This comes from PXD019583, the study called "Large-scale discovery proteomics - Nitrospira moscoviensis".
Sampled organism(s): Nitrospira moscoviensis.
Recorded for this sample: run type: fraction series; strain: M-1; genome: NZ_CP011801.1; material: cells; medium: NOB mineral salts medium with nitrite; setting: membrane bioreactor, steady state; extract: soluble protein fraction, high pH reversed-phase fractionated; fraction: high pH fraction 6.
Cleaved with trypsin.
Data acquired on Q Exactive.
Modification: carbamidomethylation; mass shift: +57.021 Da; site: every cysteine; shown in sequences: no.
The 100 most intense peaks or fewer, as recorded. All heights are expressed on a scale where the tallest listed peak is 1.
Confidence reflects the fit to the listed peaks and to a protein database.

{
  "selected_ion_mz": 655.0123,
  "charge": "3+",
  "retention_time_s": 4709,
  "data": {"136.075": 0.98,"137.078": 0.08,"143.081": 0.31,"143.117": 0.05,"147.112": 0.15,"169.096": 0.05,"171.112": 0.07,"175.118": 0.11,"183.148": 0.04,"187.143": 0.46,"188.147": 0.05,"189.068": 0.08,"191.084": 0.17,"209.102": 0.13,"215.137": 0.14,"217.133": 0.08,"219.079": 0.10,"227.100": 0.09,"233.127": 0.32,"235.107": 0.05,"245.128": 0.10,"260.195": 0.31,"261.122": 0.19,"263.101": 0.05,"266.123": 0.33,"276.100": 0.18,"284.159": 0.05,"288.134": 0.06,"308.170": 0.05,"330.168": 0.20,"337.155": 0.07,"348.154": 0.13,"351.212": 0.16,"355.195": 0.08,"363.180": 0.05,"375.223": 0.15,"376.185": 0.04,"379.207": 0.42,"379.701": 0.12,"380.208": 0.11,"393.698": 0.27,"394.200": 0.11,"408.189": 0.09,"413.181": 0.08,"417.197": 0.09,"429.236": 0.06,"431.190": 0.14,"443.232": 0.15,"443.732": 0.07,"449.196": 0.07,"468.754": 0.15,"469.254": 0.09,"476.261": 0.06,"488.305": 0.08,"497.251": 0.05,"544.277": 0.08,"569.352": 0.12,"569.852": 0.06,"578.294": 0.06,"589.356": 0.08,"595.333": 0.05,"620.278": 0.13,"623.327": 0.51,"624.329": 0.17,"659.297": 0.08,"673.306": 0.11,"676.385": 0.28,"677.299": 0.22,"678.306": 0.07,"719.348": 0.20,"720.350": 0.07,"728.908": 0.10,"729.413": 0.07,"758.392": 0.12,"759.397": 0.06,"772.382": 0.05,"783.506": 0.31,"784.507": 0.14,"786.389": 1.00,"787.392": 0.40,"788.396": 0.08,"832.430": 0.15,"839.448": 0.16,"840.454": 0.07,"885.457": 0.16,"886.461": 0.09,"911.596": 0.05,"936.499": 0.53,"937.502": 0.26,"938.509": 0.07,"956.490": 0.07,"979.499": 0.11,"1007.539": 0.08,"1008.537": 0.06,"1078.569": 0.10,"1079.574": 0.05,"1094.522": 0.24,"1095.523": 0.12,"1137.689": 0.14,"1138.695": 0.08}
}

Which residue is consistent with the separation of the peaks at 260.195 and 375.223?
Observed difference: 115.028. Matching residue: aspartate (D). Residue mass: 115.027.

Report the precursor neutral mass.
It comes to 1962.015 Da, via (m/z − 1.00728) × 3.

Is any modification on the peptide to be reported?
The answer is no.

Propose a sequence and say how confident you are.
AHGIPFYVAAPYSTIDLK
ID confidence: near certain

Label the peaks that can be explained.
imm Y (136.075); imm Y isotope (137.078); int AA (143.081); int GI-CO (143.117); y1+ (147.112); int AP (169.096); int GI (171.112); int TI-CO (187.143); int TI-CO isotope (188.147); b2+ (209.102); int TI (215.137); int PF-CO (217.133); int PY-CO (233.127); int PF (245.128); y2+ (260.195); int PY (261.122); b3+ (266.123); int HGI (308.170); int PYS (348.154); a4+ (351.212); y3+ (375.223); b4+ (379.207); b4+ isotope (380.208); b7++ (393.698); b7++ isotope (394.200); int PFY (408.189); int STID (417.197); b8++ (443.232); b8++ isotope (443.732); y8++ (468.754); y8++ isotope (469.254); b5+ (476.261); y4+ (488.305); int PFYVA (578.294); y5+ (589.356); a6+ (595.333); b6+ (623.327); b6+ isotope (624.329); y6+ (676.385); a7+ (758.392); a7+ isotope (759.397); b7+ (786.389); b7+ isotope (787.392); b7+ 2nd isotope (788.396); y7+ (839.448); y7+ isotope (840.454); b8+ (885.457); b8+ isotope (886.461); y8+ (936.499); y8+ isotope (937.502); y8+ 2nd isotope (938.509); b9+ (956.490); y9+ (1007.539); y9+ isotope (1008.537); y10+ (1078.569); y10+ isotope (1079.574)
Probably mixed in: SMGMVFGDPEKPLLVSVR (3+, m/z 654.68): y1+ (175.118); b2+ (219.079); b3+ (276.100); y7+ (783.506); y8+ (911.596); y10+ (1137.689)